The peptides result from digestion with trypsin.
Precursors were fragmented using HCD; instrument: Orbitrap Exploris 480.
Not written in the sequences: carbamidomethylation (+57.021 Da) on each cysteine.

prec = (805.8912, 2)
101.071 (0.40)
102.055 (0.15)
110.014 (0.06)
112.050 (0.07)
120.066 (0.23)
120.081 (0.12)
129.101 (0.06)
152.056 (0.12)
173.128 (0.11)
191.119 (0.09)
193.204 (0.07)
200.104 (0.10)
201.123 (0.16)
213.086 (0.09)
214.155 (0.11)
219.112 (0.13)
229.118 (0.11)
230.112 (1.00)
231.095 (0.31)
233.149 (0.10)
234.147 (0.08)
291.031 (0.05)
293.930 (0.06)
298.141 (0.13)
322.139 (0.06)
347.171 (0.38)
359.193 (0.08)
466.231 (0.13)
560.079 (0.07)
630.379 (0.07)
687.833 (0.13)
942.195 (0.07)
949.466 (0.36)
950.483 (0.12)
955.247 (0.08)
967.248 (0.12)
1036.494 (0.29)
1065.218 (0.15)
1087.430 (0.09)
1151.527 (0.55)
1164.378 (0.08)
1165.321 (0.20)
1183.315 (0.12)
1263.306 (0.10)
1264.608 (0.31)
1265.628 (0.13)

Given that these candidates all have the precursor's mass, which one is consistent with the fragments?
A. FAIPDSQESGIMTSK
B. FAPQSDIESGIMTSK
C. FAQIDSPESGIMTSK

Option C, FAQIDSPESGIMTSK.

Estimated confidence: confident
Peak assignments: 234.147 -> y_2 | 466.231 -> y_4 | 949.466 -> y_9 | 1036.494 -> y_10 | 1151.527 -> y_11 | 1264.608 -> y_12 | 219.112 -> b_2 | 347.171 -> b_3 | 129.101 -> y_1-H2O | 687.833 -> y_13-H2O++ | 191.119 -> a_2 | 101.071 -> Imm-Q | 102.055 -> Imm-E | 120.081 -> Imm-F